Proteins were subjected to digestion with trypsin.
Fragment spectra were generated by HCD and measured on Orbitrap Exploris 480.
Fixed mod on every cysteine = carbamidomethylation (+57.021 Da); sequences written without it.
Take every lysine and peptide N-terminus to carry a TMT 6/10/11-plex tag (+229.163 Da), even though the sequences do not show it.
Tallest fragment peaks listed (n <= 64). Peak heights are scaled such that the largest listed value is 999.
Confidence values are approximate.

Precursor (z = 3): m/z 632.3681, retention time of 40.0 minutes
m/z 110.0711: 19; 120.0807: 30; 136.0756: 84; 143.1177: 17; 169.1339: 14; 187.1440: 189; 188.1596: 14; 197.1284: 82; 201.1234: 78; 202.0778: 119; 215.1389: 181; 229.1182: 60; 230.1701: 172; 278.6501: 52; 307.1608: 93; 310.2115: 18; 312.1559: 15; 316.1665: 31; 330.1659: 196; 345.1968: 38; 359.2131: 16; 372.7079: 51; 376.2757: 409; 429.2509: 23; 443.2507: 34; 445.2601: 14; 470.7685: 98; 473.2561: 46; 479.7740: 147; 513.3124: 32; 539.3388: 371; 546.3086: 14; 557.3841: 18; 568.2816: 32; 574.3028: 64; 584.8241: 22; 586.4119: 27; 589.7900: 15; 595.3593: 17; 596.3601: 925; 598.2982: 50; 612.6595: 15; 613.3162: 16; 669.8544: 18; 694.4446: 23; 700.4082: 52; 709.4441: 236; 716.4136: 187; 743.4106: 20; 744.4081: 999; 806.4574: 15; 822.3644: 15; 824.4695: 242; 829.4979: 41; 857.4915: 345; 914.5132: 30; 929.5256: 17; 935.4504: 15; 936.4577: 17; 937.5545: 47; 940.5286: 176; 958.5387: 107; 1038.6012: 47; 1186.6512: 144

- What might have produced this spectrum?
  * DQTGLITLDLGYK | 99%

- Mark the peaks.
  b5 744.4081, y3 596.3601, y1 376.2757, y2 539.3388, b6 857.4915, y5 824.4695, y4 709.4441, TLD internal 330.1659, IT-CO internal 187.1440, a5 716.4136, IT internal 215.1389, b7-H2O 940.5286, intact tag 230.1701, b9 1186.6512, b7 958.5387, imm. Y 136.0756, IT-H2O internal 197.1284, LD-CO internal 201.1234, b3 574.3028, LD internal 229.1182, y6 937.5545, y7 1038.6012, b2 473.2561, a6 829.4979, b1 345.1968, ITLD internal 443.2507, b4-H2O 613.3162, y5-H2O 806.4574, TLD-H2O internal 312.1559, a3 546.3086, a2 445.2601

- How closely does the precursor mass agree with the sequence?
  m/z (calc) = 632.3679; error = +0.4 ppm.

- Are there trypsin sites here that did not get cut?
  None were missed.